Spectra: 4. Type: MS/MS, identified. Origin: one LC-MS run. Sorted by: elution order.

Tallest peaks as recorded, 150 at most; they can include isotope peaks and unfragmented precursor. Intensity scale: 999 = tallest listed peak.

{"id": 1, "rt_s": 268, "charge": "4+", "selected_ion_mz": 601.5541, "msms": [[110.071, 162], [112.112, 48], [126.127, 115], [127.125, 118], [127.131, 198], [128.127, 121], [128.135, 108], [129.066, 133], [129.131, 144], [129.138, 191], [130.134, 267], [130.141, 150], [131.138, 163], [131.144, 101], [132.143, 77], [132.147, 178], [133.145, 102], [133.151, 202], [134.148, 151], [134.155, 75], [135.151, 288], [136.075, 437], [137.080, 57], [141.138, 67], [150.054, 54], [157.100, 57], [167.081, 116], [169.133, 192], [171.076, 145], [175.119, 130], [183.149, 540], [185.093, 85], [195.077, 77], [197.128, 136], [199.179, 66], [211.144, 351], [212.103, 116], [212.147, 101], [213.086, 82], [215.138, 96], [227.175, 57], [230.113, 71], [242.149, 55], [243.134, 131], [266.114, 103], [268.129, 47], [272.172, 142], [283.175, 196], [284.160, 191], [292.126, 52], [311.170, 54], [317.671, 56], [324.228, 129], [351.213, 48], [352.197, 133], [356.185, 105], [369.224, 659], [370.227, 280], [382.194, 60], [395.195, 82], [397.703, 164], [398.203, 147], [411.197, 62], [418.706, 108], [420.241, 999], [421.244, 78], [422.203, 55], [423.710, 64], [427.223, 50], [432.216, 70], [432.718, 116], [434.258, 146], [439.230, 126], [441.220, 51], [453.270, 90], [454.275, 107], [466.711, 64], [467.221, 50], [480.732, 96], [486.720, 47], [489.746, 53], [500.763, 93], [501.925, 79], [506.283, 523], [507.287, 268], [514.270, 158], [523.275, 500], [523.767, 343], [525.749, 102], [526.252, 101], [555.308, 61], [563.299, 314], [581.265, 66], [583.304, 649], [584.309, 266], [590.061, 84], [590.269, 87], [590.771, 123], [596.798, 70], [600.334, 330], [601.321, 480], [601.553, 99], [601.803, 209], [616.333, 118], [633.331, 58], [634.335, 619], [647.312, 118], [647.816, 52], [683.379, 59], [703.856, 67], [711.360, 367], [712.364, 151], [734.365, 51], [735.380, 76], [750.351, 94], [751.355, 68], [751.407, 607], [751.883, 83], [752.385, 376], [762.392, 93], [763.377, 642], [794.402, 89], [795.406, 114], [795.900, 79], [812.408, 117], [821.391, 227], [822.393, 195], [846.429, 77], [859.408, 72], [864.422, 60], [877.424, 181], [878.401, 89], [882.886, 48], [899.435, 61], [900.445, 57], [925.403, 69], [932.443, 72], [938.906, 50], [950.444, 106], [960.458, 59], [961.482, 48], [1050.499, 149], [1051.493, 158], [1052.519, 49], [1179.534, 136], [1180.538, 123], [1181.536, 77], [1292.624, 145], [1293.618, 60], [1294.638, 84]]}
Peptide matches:
- [TMTpro]-DYQTSPLLETQAEDHPPR as its M+2 isotope - firm
Peak labels: 175.119 y1 +R, 272.172 y2 +P, 369.224 y3 +P, 506.283 y4 +H, 750.351 y6 +ED, 821.391 y7 +A, 411.197 y7^2, 1050.499 y9 +TQ, 525.749 y9^2, 1179.534 y10 +E, 590.269 y10^2, 1292.624 y11 +L, 751.883 y13^2 +PL, 795.406 y14^2 +S, 420.241 b1 +[TMTpro]-D, 583.304 b2 +Y, 711.360 b3 +Q, 812.408 b4 +T, 899.435 b5 +S, 351.213 y3-H2O, 352.197 y3-NH3, 466.711 y8-NH3^2, 581.265 y10-H2O^2, 794.402 b4-H2O, 555.308 a2, 683.379 a3, 596.798 prec-NH3^4, 324.228 internal PLL, 453.270 internal PLLE, 110.071 immonium H, 136.075 immonium Y, 126.127 reporter ion, 127.125 reporter ion, 127.131 reporter ion, 128.127 reporter ion, 128.135 reporter ion, 129.131 reporter ion, 129.138 reporter ion, 130.134 reporter ion, 130.141 reporter ion, 131.138 reporter ion, 131.144 reporter ion, 132.143 reporter ion, 132.147 reporter ion, 133.145 reporter ion, 133.151 reporter ion, 134.148 reporter ion, 134.155 reporter ion, 135.151 reporter ion, 137.080 immonium Y M+1, 370.227 y3 M+1, 421.244 b1 M+1, 507.287 y4 M+1, 526.252 y9^2 M+1, 584.309 b2 M+1, 590.771 y10^2 M+1, 712.364 b3 M+1, 751.355 y6 M+1, 752.385 y13^2 M+1, 822.393 y7 M+1, 900.445 b5 M+1, 1051.493 y9 M+1, 1180.538 y10 M+1, 1181.536 y10 M+2, 1293.618 y11 M+1

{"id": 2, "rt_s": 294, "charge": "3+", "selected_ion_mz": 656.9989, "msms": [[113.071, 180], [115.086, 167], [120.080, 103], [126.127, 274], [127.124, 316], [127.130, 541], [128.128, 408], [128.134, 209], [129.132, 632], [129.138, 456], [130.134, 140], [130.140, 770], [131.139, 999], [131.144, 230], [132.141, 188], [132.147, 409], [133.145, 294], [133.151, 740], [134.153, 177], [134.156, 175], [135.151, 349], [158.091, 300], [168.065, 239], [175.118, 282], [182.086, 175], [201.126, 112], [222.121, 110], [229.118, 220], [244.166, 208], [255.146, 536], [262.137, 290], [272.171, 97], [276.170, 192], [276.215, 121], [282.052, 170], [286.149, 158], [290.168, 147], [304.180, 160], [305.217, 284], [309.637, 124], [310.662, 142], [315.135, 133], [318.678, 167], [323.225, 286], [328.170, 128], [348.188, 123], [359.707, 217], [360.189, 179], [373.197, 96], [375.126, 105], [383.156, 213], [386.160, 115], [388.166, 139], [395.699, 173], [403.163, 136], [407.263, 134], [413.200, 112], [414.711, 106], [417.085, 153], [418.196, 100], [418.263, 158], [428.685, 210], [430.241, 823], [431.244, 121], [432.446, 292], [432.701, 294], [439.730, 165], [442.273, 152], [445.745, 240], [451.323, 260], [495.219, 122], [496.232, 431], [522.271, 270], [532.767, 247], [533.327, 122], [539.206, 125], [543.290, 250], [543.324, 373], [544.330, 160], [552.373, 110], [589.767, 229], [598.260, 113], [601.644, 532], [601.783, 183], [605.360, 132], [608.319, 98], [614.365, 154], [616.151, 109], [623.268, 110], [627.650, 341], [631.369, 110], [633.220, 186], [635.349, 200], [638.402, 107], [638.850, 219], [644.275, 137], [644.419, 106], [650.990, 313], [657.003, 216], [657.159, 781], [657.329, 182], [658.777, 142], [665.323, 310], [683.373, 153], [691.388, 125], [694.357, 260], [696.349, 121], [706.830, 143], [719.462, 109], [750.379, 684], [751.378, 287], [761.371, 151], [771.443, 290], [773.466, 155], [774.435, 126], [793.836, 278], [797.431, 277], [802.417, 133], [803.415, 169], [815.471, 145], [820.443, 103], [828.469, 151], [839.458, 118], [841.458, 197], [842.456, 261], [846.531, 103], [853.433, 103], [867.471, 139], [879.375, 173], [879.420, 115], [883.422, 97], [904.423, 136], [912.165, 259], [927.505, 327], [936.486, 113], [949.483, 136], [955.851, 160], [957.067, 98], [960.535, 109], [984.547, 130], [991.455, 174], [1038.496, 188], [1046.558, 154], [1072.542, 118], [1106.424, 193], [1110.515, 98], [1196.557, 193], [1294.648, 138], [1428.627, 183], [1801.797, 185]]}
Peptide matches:
- [TMTpro]-GC[Carbamidomethyl]LDEETSRALSAPR as its M+3 isotope - good
Peak labels: 175.118 y1 +R, 272.171 y2 +P, 430.241 y4 +SA, 543.324 y5 +L, 614.365 y6 +A, 522.271 b2 +[TMTpro]-GC[Carbamidomethyl], 635.349 b3 +L, 750.379 b4 +D, 879.420 b5 +E, 1196.557 b8 +ETS, 158.091 y1-NH3, 255.146 y2-NH3, 305.217 whole tag, 126.127 reporter ion, 127.124 reporter ion, 127.130 reporter ion, 128.128 reporter ion, 128.134 reporter ion, 129.132 reporter ion, 129.138 reporter ion, 130.134 reporter ion, 130.140 reporter ion, 131.139 reporter ion, 131.144 reporter ion, 132.141 reporter ion, 132.147 reporter ion, 133.145 reporter ion, 133.151 reporter ion, 134.153 reporter ion, 134.156 reporter ion, 135.151 reporter ion, 431.244 y4 M+1, 544.330 y5 M+1, 751.378 b4 M+1

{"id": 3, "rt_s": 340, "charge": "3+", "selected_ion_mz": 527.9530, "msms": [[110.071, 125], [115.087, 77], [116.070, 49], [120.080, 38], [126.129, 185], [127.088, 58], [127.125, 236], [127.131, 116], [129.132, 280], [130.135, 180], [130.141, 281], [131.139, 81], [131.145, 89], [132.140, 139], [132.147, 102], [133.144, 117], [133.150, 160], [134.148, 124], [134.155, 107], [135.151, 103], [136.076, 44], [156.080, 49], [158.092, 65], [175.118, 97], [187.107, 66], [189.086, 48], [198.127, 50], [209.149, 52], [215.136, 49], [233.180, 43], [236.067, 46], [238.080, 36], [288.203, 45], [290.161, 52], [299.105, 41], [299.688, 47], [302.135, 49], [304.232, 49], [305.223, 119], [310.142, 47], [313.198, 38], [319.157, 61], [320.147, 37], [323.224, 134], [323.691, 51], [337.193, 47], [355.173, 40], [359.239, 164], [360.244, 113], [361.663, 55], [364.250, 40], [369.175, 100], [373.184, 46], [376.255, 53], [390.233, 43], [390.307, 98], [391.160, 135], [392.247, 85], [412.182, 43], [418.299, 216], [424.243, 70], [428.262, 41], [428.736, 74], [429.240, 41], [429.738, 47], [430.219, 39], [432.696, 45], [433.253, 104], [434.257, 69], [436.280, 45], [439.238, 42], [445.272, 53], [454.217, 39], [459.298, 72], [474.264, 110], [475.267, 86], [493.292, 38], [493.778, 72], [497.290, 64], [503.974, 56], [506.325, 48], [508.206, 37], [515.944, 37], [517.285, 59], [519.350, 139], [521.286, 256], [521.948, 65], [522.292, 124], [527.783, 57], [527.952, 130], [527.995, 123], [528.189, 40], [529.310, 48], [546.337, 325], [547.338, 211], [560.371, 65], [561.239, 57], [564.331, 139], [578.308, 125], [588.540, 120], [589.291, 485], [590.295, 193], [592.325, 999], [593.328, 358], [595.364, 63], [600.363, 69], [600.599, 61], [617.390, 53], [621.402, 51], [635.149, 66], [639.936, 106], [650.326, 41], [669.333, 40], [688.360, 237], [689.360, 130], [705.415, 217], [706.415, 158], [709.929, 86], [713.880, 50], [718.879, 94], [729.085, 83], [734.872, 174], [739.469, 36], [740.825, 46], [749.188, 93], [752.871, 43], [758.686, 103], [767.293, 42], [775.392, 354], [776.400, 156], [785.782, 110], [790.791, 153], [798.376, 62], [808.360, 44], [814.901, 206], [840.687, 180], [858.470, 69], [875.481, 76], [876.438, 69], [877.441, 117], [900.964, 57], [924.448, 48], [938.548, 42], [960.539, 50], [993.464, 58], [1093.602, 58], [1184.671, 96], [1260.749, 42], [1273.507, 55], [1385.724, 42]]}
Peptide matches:
- [TMTpro]-SEAITSVDDAIR as its M+1 isotope - firm
Peak labels: 175.118 y1 +R, 288.203 y2 +I, 359.239 y3 +A, 474.264 y4 +D, 589.291 y5 +D, 688.360 y6 +V, 775.392 y7 +S, 876.438 y8 +T, 392.247 b1 +[TMTpro]-S, 521.286 b2 +E, 592.325 b3 +A, 705.415 b4 +I, 158.092 y1-NH3, 875.481 b6-H2O, 364.250 a1, 493.292 a2, 564.331 a3, 521.948 prec-NH3^3, 302.135 internal SVD, 126.129 reporter ion, 127.125 reporter ion, 127.131 reporter ion, 129.132 reporter ion, 130.135 reporter ion, 130.141 reporter ion, 131.139 reporter ion, 131.145 reporter ion, 132.140 reporter ion, 132.147 reporter ion, 133.144 reporter ion, 133.150 reporter ion, 134.148 reporter ion, 134.155 reporter ion, 135.151 reporter ion, 522.292 b2 M+1, 590.295 y5 M+1, 593.328 b3 M+1, 689.360 y6 M+1, 706.415 b4 M+1, 776.400 y7 M+1, 877.441 y8 M+1

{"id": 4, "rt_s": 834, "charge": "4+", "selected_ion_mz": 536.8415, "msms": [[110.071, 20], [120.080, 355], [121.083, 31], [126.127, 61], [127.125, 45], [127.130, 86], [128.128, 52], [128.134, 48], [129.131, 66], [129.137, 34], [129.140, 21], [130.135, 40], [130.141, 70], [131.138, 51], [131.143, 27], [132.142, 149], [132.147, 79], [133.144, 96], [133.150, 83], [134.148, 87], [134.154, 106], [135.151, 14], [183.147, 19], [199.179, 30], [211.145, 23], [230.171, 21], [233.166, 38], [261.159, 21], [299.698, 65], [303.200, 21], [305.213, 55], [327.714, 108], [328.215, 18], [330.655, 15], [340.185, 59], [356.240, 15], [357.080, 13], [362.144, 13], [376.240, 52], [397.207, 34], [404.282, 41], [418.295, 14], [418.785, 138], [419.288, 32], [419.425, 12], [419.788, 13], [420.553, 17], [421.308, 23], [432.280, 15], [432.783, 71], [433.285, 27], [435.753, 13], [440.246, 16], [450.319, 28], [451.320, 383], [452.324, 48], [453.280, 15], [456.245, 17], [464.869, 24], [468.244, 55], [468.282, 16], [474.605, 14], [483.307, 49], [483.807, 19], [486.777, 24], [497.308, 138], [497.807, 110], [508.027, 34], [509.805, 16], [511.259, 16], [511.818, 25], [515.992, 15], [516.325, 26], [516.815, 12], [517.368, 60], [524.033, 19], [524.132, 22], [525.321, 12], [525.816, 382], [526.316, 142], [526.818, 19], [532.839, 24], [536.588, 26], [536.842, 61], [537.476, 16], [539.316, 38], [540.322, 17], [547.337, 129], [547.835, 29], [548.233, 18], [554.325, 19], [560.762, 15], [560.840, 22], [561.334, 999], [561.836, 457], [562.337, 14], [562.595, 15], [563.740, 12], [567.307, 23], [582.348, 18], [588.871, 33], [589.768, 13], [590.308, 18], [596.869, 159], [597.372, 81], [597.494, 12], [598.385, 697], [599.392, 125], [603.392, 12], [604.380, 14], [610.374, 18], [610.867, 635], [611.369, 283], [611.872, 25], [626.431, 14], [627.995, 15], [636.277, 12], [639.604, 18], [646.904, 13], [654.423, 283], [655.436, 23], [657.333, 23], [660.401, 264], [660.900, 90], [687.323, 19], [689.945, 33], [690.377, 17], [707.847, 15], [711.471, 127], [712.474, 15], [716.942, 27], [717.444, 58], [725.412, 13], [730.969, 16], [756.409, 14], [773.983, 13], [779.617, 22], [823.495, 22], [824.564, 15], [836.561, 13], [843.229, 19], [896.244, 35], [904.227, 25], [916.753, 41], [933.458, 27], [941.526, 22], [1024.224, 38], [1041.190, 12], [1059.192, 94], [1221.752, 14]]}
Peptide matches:
- [TMTpro]-VLHPLEGAVVIIFK[TMTpro] as its M+1 isotope - firm
Peak labels: 451.320 y1 +K[TMTpro], 598.385 y2 +F, 299.698 y2^2, 711.471 y3 +I, 356.240 y3^2, 824.564 y4 +I, 404.282 b1 +[TMTpro]-V, 517.368 b2 +L, 654.423 b3 +H, 327.714 b3^2, 376.240 b4^2 +P, 432.783 b5^2 +L, 497.308 b6^2 +E, 525.816 b7^2 +G, 561.334 b8^2 +A, 610.867 b9^2 +V, 660.401 b10^2 +V, 716.942 b11^2 +I, 516.815 b7-H2O^2, 626.431 a3, 536.588 prec^4, 183.147 internal PL-CO, 211.145 internal PL, 233.166 internal IF-CO, 261.159 internal IF, 340.185 internal PLE, 397.207 internal PLEG, 468.244 internal PLEGA, 110.071 immonium H, 120.080 immonium F, 305.213 whole tag, 126.127 reporter ion, 127.125 reporter ion, 127.130 reporter ion, 128.128 reporter ion, 128.134 reporter ion, 129.131 reporter ion, 129.137 reporter ion, 129.140 reporter ion, 130.135 reporter ion, 130.141 reporter ion, 131.138 reporter ion, 131.143 reporter ion, 132.142 reporter ion, 132.147 reporter ion, 133.144 reporter ion, 133.150 reporter ion, 134.148 reporter ion, 134.154 reporter ion, 135.151 reporter ion, 121.083 immonium F M+1, 328.215 b3^2 M+1, 433.285 b5^2 M+1, 452.324 y1 M+1, 497.807 b6^2 M+1, 526.316 b7^2 M+1, 526.818 b7^2 M+2, 536.842 prec^4 M+1, 561.836 b8^2 M+1, 562.337 b8^2 M+2, 599.392 y2 M+1, 611.369 b9^2 M+1, 611.872 b9^2 M+2, 660.900 b10^2 M+1, 712.474 y3 M+1, 717.444 b11^2 M+1

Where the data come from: Sample: Homo sapiens. Sample conditions: run type: fraction series; material: spinal cord tissue; extract: high-pH reversed-phase peptide fraction; fraction: 43. Digestion enzyme: trypsin. Recorded with HCD fragmentation (instrument: Orbitrap Astral).